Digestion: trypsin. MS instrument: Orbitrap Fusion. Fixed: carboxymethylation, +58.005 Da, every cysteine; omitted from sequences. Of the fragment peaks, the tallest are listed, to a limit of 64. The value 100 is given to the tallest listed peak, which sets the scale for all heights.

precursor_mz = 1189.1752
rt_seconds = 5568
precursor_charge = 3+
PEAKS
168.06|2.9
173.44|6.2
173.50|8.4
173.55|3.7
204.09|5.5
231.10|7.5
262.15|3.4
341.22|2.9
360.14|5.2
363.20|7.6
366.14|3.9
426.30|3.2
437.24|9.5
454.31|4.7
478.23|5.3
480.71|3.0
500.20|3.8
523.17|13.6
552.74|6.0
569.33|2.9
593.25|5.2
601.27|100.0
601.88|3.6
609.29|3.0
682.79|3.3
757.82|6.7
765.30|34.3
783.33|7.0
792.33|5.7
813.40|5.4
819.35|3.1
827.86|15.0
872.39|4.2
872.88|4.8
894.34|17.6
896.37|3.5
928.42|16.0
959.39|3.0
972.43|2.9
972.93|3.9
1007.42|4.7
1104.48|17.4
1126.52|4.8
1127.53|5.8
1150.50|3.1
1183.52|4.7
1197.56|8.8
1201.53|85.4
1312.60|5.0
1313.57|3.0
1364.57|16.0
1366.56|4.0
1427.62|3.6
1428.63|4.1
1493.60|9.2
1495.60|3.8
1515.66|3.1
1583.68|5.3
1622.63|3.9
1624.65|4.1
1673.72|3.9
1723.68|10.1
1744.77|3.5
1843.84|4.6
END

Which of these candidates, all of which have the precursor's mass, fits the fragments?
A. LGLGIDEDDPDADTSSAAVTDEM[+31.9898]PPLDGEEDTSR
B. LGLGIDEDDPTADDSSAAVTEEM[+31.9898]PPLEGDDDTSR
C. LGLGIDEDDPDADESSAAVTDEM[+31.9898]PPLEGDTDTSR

Option B: LGLGIDEDDPTADDSSAAVTEEM[+31.9898]PPLEGDDDTSR. Counting the matched b and y ions gives 11 for A, 25 for B and 8 for C.

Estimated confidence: probable
Fragment matches:
| m/z | ion |
|---|---|
| 231.10 | internal-TE |
| 262.15 | y2+ |
| 341.22 | b4+ |
| 360.14 | internal-TEE |
| 363.20 | y3+ |
| 437.24 | internal-PPLE |
| 454.31 | b5+ |
| 478.23 | y4+ |
| 500.20 | internal-PTADD |
| 523.17 | internal-TEEM[+31.9898] |
| 552.74 | y10++ |
| 569.33 | b6+ |
| 593.25 | y5+ |
| 601.27 | y11++ |
| 682.79 | y12++ |
| 765.30 | y7+ |
| 813.40 | b8+ |
| 894.34 | y8+ |
| 928.42 | b9+ |
| 1007.42 | y9+ |
| 1104.48 | y10+ |
| 1126.52 | b11+ |
| 1127.53 | b11+ iso1 |
| 1197.56 | b12+ |
| 1201.53 | y11+ |
| 1312.60 | b13+ |
| 1364.57 | y12+ |
| 1427.62 | b14+ |
| 1428.63 | b14+ iso1 |
| 1493.60 | y13+ |
| 1583.68 | b16-H2O+ |
| 1622.63 | y14+ |
| 1723.68 | y15+ |